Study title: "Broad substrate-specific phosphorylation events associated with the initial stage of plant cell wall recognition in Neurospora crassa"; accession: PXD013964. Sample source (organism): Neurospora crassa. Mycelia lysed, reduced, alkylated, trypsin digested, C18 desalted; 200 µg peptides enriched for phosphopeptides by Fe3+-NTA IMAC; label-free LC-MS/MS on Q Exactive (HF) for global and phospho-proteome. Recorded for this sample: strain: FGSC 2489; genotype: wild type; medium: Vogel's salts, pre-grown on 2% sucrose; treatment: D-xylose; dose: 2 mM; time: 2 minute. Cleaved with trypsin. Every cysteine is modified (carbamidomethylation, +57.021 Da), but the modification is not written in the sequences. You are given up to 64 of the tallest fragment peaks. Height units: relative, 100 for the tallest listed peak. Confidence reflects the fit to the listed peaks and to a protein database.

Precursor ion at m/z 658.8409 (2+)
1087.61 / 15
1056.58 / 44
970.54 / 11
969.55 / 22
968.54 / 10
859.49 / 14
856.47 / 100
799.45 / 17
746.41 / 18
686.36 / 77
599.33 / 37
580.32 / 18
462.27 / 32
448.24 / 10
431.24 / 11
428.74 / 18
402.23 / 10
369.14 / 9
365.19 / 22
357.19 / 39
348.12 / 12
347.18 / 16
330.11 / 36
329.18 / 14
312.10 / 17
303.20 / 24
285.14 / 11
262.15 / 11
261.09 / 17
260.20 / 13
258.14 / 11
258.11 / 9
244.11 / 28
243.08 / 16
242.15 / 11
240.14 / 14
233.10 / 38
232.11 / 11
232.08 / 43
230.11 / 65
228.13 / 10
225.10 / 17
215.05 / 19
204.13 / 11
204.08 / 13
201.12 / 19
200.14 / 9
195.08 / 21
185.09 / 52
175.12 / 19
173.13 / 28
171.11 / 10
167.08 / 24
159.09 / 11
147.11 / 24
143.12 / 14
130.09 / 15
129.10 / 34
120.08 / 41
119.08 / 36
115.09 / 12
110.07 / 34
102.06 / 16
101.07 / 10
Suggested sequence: EMSLGLSHSLSR
Confidence: strong, 90%
Modified residues: none
Elemental formula: C54H93N17O19S
Calculated monoisotopic mass: 1315.6554 Da
Mass error: +9.0 ppm
Intensity explained: 39%
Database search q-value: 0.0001
Source protein: Nucleolar protein 58 (nop-58, Q8X066)
Location: 140-151
Peak identities:
102.06	a1+
110.07	imm(H)
175.12	y1+
233.10	a2+
240.14	internal SLG-H2O
243.08	b2-H2O+
258.14	internal SLG
261.09	b2+
262.15	y2+
330.11	b3-H2O+
348.12	b3+
428.74	y8++
462.27	y4+
599.33	y5+
686.36	y6+
799.45	y7+
856.47	y8+
969.55	y9+
1056.58	y10+